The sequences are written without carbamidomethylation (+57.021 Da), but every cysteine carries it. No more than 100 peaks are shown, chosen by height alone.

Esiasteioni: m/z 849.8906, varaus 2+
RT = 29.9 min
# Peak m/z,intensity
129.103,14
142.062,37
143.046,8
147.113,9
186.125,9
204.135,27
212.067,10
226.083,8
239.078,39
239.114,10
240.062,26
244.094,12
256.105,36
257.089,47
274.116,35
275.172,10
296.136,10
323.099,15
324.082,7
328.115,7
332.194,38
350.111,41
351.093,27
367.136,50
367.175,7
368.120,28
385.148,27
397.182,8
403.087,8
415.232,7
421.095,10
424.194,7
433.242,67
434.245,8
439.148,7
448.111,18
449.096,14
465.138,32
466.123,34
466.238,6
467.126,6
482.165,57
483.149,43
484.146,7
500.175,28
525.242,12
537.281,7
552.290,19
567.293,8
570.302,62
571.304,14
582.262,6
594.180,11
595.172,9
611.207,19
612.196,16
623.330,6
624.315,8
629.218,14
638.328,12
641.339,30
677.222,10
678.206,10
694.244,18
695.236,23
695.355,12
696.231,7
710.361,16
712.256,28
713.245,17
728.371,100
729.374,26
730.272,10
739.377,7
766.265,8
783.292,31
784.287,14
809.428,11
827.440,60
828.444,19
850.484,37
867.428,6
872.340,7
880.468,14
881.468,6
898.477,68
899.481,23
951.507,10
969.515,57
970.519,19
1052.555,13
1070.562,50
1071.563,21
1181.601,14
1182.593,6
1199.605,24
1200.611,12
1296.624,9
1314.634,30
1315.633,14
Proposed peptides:
- (fo)-NNQDETAAVSAHTGAGK, about even, 45%
Ions assigned: y1-H2O 129.103 | b1 143.046 | y1 147.113 | y2-H2O 186.125 | y2 204.135 | b2-H2O 239.078 | int HT 239.114 | b2-NH3 240.062 | int QD 244.094 | b2 257.089 | y3 275.172 | int SAH 296.136 | y4 332.194 | b3-H2O 367.136 | int AHTG 367.175 | b3-NH3 368.120 | b3 385.148 | int SAHT 397.182 | y5-H2O 415.232 | y5 433.242 | y5 13C 434.245 | b4-H2O 482.165 | b4-NH3 483.149 | b4 500.175 | y6-H2O 552.290 | y6 570.302 | y6 13C 571.304 | b5-H2O 611.207 | b5-NH3 612.196 | y7-H2O 623.330 | y7-NH3 624.315 | b5 629.218 | y7 641.339 | y8-H2O 710.361 | b6-H2O 712.256 | b6-NH3 713.245 | y8 728.371 | y8 13C 729.374 | b6 730.272 | b7-H2O 783.292 | y9-H2O 809.428 | y9 827.440 | y9 13C 828.444 | b8 872.340 | y10-H2O 880.468 | y10-H2O 13C 881.468 | y10 898.477 | y10 13C 899.481 | y11-H2O 951.507 | y11 969.515 | y11 13C 970.519 | y12-H2O 1052.555 | y12 1070.562 | y12 13C 1071.563 | y13-H2O 1181.601 | y13 1199.605 | y13 13C 1200.611 | y14-H2O 1296.624 | y14 1314.634 | y14 13C 1315.633

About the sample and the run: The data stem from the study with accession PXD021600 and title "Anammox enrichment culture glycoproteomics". Organisms in this study: Candidatus Kuenenia stuttgartensis and Candidatus Brocadia sapporoensis. Sample details: material: enrichment culture biomass. Proteins were proteolysed with trypsin. Instrument and fragmentation method: Q Exactive, HCD.